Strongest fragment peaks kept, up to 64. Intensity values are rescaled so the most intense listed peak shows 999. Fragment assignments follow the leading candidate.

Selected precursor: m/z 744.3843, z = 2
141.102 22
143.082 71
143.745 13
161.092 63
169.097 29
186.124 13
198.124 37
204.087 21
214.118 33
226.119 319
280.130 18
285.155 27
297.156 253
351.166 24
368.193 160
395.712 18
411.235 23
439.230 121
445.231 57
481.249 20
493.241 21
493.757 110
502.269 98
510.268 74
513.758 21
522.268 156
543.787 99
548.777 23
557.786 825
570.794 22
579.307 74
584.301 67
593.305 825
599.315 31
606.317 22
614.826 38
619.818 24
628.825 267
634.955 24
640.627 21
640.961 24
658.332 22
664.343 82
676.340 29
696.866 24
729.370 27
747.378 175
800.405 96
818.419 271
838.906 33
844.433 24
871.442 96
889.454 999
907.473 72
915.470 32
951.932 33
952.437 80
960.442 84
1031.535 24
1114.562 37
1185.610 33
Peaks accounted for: [(161.092, "y2+ +AA"), (599.315, "y7+"), (169.097, "b2+ +AP"), (226.119, "b3+ +G"), (747.378, "b8+"), (818.419, "b9+ +A"), (889.454, "b10+ +A"), (445.231, "b10++"), (493.757, "b11++ +P"), (1114.562, "b12+ +Q"), (557.786, "b12++"), (1185.610, "b13+ +A"), (593.305, "b13++"), (628.825, "b14++ +A"), (664.343, "b15++ +A"), (143.082, "y2-H2O+"), (214.118, "y3-H2O+"), (285.155, "y4-H2O+"), (729.370, "b8-H2O+"), (800.405, "b9-H2O+"), (871.442, "b10-H2O+"), (548.777, "b12-H2O++"), (584.301, "b13-H2O++"), (619.818, "b14-H2O++"), (141.102, "a2+"), (198.124, "a3+"), (297.156, "int. APQ"), (368.193, "int. AAPQ"), (439.230, "int. PQAAA"), (510.268, "int. PQAAAA"), (522.268, "int. PSHTV")]
Proposed peptide: APGPSHTVAAPQAAAAA
Match probability: 99%
PTMs: none
Bonds covered: 10 of 16
Taxon: Mus musculus

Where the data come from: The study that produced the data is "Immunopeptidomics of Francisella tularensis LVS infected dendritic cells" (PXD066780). Peptides analyzed as is, no protease digest. Instrument | Q Exactive.